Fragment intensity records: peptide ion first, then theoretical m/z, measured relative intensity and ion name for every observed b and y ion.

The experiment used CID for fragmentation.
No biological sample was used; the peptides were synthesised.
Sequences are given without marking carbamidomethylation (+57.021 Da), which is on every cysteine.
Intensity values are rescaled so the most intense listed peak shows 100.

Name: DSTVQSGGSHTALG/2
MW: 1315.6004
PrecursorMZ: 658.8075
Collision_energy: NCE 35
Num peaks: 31
189.123 3 y2
203.066 1 b2
260.160 2 y3
304.114 2 b3
321.664 1 y7^2
350.175 1 y8^2
361.208 2 y4
403.182 10 b4
478.707 4 b10^2
498.267 6 y5
507.254 6 y11^2
529.231 4 b11^2
531.241 9 b5
557.778 17 y12^2
564.749 34 b12^2
585.299 8 y6
601.294 32 y13^2
618.273 13 b6
621.291 100 b13^2
642.321 15 y7
675.294 2 b7
699.342 14 y8
732.316 3 b8
786.374 28 y9
819.348 2 b9
914.433 30 y10
956.407 6 b10
1013.501 7 y11
1057.454 3 b11
1114.549 3 y12
1128.492 39 b12

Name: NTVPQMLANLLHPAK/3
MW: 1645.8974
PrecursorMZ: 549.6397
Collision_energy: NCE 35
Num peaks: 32
158.105 1 y3^2
216.098 11 b2
218.150 1 y2
283.176 1 y5^2
315.166 13 b3
315.203 13 y3
396.740 1 y7^2
412.219 1 b4
432.259 1 y8^2
452.262 3 y4
488.801 1 y9^2
540.278 5 b5
554.321 1 y10^2
565.346 2 y5
618.350 1 y11^2
666.858 88 b12^2
666.876 88 y12^2
671.318 1 b6
678.430 1 y6
715.385 1 b13^2
716.411 100 y13^2
750.903 1 b14^2
766.935 8 y14^2
784.402 1 b7
792.473 1 y7
855.439 1 b8
863.510 1 y8
969.482 1 b9
976.594 1 y9
1082.566 1 b10
1107.634 1 y10
1235.693 1 y11

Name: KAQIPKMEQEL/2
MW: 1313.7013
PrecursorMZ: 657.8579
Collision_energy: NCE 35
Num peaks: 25
200.139 5 b2
261.145 2 y2
328.198 4 b3
333.719 1 b6^2
389.194 4 y6^2
389.203 4 y3
399.239 1 b7^2
441.282 53 b4
463.760 2 b8^2
494.263 1 y8^2
518.246 6 y4
527.789 12 b9^2
538.335 9 b5
558.292 1 y9^2
649.286 39 y5
666.430 3 b6
777.381 5 y6
797.470 6 b7
874.434 100 y7
926.513 13 b8
987.518 13 y8
1054.571 10 b9
1115.577 5 y9
1183.614 1 b10
1186.614 17 y10

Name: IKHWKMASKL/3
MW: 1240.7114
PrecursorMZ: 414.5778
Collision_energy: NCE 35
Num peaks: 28
132.102 7 y1
174.118 1 y3^2
190.126 1 b3^2
242.186 17 b2
260.197 2 y2
275.157 3 y5^2
283.166 1 b4^2
339.204 4 y6^2
347.213 37 b5^2
347.229 37 y3
379.245 6 b3
412.734 1 b6^2
418.266 3 y4
432.244 14 y7^2
448.252 3 b7^2
491.768 13 b8^2
500.773 100 y8^2
549.307 20 y5
555.816 34 b9^2
564.821 60 y9^2
565.325 37 b4
677.401 3 y6
693.419 2 b5
824.460 1 b6
863.481 2 y7
895.497 1 b7
982.529 1 b8
1000.540 1 y8

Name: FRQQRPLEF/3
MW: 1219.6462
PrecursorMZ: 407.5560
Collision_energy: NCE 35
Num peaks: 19
166.086 12 y1
216.621 1 b3^2
280.651 1 b4^2
295.129 1 y2
304.177 1 b2
331.187 1 y5^2
358.701 4 b5^2
395.216 1 y6^2
407.228 1 b6^2
408.213 1 y3
432.235 1 b3
459.246 1 y7^2
463.770 5 b7^2
505.266 1 y4
528.291 100 b8^2
537.296 1 y8^2
560.294 1 b4
661.367 1 y5
716.395 1 b5

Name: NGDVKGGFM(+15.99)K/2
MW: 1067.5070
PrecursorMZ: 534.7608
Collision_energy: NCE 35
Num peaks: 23
172.072 25 b2
278.133 3 y5^2
286.145 4 b6^2
287.099 61 b3
294.148 9 y2
342.181 8 y6^2
386.167 36 b4
388.190 6 b8^2
391.715 33 y7^2
441.217 7 y3
449.229 38 y8^2
477.739 66 y9^2
498.238 28 y4
514.262 30 b5
555.260 100 y5
571.283 7 b6
628.305 6 b7
683.354 79 y6
775.373 15 b8
782.423 77 y7
897.450 11 y8
922.409 21 b9
954.471 4 y9

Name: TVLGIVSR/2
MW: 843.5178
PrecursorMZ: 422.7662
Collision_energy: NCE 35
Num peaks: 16
175.119 1 y1
201.123 34 b2
262.151 4 y2
266.166 1 y5^2
314.207 11 b3
322.708 10 y6^2
361.219 13 y3
371.229 3 b4
372.242 1 y7^2
474.303 4 y4
484.313 7 b5
531.325 24 y5
583.381 3 b6
644.409 100 y6
670.413 1 b7
743.477 1 y7

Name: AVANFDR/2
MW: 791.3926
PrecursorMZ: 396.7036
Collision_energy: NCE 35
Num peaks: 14
171.113 28 b2
175.119 1 y1
242.150 6 b3
276.132 1 y4^2
290.146 4 y2
311.651 5 y5^2
356.193 3 b4
361.185 3 y6^2
437.214 7 y3
503.261 1 b5
551.257 14 y4
618.288 1 b6
622.294 100 y5
721.363 1 y6

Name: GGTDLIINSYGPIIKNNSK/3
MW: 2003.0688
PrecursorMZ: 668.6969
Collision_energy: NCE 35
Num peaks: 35
216.098 1 b3
234.145 1 y2
331.125 2 b4
348.188 1 y3
352.208 1 y6^2
444.209 9 b5
457.277 10 y8^2
462.231 1 y4
485.788 9 y9^2
557.293 16 b6
567.319 10 y10^2
590.326 2 y5
610.835 11 y11^2
667.857 1 y12^2
703.410 2 y6
724.399 100 y13^2
771.930 2 b15^2
780.941 74 y14^2
784.420 1 b8
816.494 1 y7
828.951 1 b16^2
837.483 20 y15^2
871.452 2 b9
885.973 1 b17^2
894.996 11 y16^2
913.547 2 y8
929.489 1 b18^2
945.520 1 y17^2
970.568 2 y9
1034.515 1 b10
1091.537 2 b11
1133.631 1 y10
1188.589 1 b12
1301.674 1 b13
1414.758 1 b14

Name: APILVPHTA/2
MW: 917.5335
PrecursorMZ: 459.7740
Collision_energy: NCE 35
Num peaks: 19
169.097 17 b2
191.103 4 y2
213.111 1 y4^2
282.181 25 b3
328.162 8 y3
364.726 4 b7^2
375.729 16 y7^2
395.265 41 b4
415.250 37 b8^2
424.255 57 y8^2
425.214 100 y4
494.334 44 b5
524.283 63 y5
591.386 2 b6
637.367 63 y6
728.445 8 b7
750.451 37 y7
829.493 1 b8
847.504 1 y8

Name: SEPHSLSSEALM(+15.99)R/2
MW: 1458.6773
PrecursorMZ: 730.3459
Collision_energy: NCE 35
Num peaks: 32
217.082 1 b2
314.135 1 b3
322.154 2 y2
326.158 1 b6^2
405.195 1 y7^2
413.190 1 b8^2
435.238 2 y3
451.194 3 b4
505.253 1 y9^2
506.276 3 y4
513.230 1 b10^2
538.226 3 b5
569.772 1 b11^2
573.782 3 y10^2
622.309 100 y11^2
635.318 3 y5
643.290 1 b12^2
651.310 4 b6
686.830 1 y12^2
722.350 11 y6
738.342 1 b7
809.382 14 y7
825.374 1 b8
922.466 8 y8
954.416 2 b9
1009.498 16 y9
1025.453 1 b10
1138.537 1 b11
1146.557 2 y10
1243.610 1 y11
1285.573 1 b12
1372.653 1 y12

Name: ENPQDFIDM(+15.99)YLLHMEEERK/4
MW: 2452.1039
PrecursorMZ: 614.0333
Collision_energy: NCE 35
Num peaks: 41
187.771 1 y4^3
216.632 2 y3^2
244.093 22 b2
274.466 1 y6^3
281.153 2 y4^2
303.214 2 y2
320.152 1 y7^3
341.146 18 b3
395.541 4 y9^3
411.195 2 y6^2
432.257 5 y3
449.896 4 y10^3
469.204 2 b4
479.724 6 y7^2
498.908 23 y11^3
536.266 18 y8^2
537.250 53 y12^3
561.299 6 y4
584.231 17 b5
592.808 25 y9^2
623.967 58 y14^3
662.310 3 y15^3
674.340 23 y10^2
690.342 7 y5
704.996 100 y16^3
747.858 20 y11^2
775.361 13 y18^3
805.371 36 y12^2
816.872 2 b13^2
821.382 7 y6
844.384 5 b7
861.913 12 y13^2
935.447 5 y14^2
958.441 1 y7
959.411 1 b8
1011.435 6 b16^2
1056.990 2 y16^2
1071.525 1 y8
1105.516 1 y17^2
1347.673 1 y10
1382.593 1 b11

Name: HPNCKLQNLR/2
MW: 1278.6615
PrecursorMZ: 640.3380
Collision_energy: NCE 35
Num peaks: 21
235.119 30 b2
288.203 1 y2
319.147 1 b5^2
322.198 1 y5^2
349.162 1 b3
386.245 2 y6^2
402.246 2 y3
466.261 2 y7^2
496.740 2 b8^2
509.193 5 b4
523.282 13 y8^2
530.305 5 y4
571.809 100 y9^2
643.389 2 y5
750.372 1 b6
771.484 6 y6
878.430 3 b7
931.514 21 y7
1045.557 51 y8
1105.557 4 b9
1142.610 7 y9

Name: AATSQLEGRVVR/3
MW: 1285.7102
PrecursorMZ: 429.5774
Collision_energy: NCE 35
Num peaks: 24
143.081 8 b2
175.119 2 y1
187.132 1 y3^2
244.129 4 b3
265.182 1 y4^2
274.187 1 y2
293.693 23 y5^2
331.161 2 b4
358.214 6 y6^2
373.256 4 y3
414.756 19 y7^2
457.738 5 b9^2
459.220 2 b5
478.785 13 y8^2
507.272 1 b10^2
522.301 33 y9^2
529.357 2 y4
556.807 2 b11^2
572.825 100 y10^2
586.378 1 y5
608.344 6 y11^2
701.346 2 b7
715.421 1 y6
914.469 1 b9